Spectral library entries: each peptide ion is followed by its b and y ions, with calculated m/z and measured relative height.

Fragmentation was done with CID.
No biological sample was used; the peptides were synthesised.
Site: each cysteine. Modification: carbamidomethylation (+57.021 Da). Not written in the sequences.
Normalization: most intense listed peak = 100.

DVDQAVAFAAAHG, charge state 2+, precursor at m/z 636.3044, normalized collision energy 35
213.098	12	y2
215.103	8	b2
284.135	12	y3
287.143	2	y6 2+
322.661	1	y7 2+
330.130	10	b3
355.172	48	y4
372.195	2	y8 2+
407.714	2	y9 2+
426.210	49	y5
458.188	17	b4
471.743	5	y10 2+
529.225	100	b5
573.278	75	y6
578.791	12	y12 2+
598.788	85	b12 2+
628.294	82	b6
644.315	98	y7
699.331	59	b7
743.383	93	y8
814.421	58	y9
846.399	36	b8
917.436	54	b9
942.479	11	y10
988.473	18	b10
1057.506	34	y11
1059.510	11	b11

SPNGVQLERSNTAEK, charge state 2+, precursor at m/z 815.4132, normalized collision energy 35
276.155	6	y2
347.193	8	y3
356.156	5	b4
403.212	2	y7 2+
448.240	5	y4
455.225	8	b5
467.733	2	y8 2+
491.259	1	b9 2+
524.275	3	y9 2+
534.775	1	b10 2+
562.283	14	y5
583.283	8	b6
588.304	7	y10 2+
591.797	3	b11 2+
642.321	7	b12 2+
649.315	12	y6
666.349	21	y12 2+
677.839	8	b13 2+
696.367	3	b7
723.371	27	y13 2+
742.360	93	b14 2+
771.897	21	y14 2+
805.416	100	y7
825.410	5	b8
934.459	14	y8
981.511	9	b9
1047.543	22	y9
1068.543	5	b10
1175.601	28	y10
1182.586	12	b11
1274.670	3	y11
1283.634	10	b12
1331.691	8	y12
1354.671	16	b13
1445.734	2	y13
1483.714	19	b14

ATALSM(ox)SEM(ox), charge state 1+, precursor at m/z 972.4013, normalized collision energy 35
357.213	4	b4
382.128	16	y3
444.245	4	b5
529.163	35	y4
591.281	31	b6
616.195	90	y5
678.313	29	b7
729.279	39	y6
800.316	53	y7
807.355	100	b8
901.364	3	y8

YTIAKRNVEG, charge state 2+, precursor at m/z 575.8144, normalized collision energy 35
265.118	23	b2
378.202	9	b3
387.217	17	y7 2+
418.193	6	y4
424.243	6	b7 2+
443.759	100	y8 2+
449.239	9	b4
473.777	26	b8 2+
494.283	46	y9 2+
538.298	77	b9 2+
702.389	51	y6
733.436	9	b6
773.426	80	y7
847.478	6	b7
886.510	43	y8
946.547	9	b8
987.558	3	y9

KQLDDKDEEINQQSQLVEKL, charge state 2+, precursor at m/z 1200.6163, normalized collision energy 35
370.245	3	b3
389.239	5	y3
485.272	33	b4
488.308	12	y4
600.299	45	b5
601.392	22	y5
650.367	2	y11 2+
664.820	3	b11 2+
714.888	3	y12 2+
728.394	28	b6
729.451	16	y6
779.410	2	y13 2+
792.879	2	b13 2+
816.483	26	y7
836.395	2	b14 2+
836.923	1	y14 2+
843.421	36	b7
900.971	8	y15 2+
944.541	16	y8
956.966	16	b16 2+
958.484	16	y16 2+
972.463	30	b8
1006.500	54	b17 2+
1015.997	5	y17 2+
1071.021	32	b18 2+
1072.600	50	y9
1101.506	36	b9
1135.069	100	b19 2+
1136.569	34	y19 2+
1186.643	45	y10
1214.590	46	b10
1299.727	32	y11
1328.633	24	b11
1428.769	30	y12
1456.691	24	b12
1557.812	62	y13
1584.750	24	b13
1671.782	10	b14
1672.839	42	y14
1799.841	12	b15
1800.934	52	y15
1912.925	15	b16
1915.961	42	y16

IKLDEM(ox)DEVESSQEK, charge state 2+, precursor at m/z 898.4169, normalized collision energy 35
355.270	13	b3
404.214	9	y3
431.205	9	b7 2+
468.219	9	y8 2+
470.297	35	b4
491.246	26	y4
495.726	4	b8 2+
525.733	9	y9 2+
578.278	100	y5
599.340	30	b5
663.772	17	y11 2+
707.321	100	y6
746.375	13	b6
777.827	13	y13 2+
806.389	65	y7
825.364	74	b14 2+
841.875	43	y14 2+
861.402	83	b7
935.432	96	y8
990.445	30	b8
1050.459	52	y9
1089.513	52	b9
1197.494	78	y10
1218.556	65	b10
1305.588	22	b11
1326.537	61	y11
1392.620	9	b12
1441.563	74	y12
1520.678	17	b13
1554.648	100	y13
1649.721	26	b14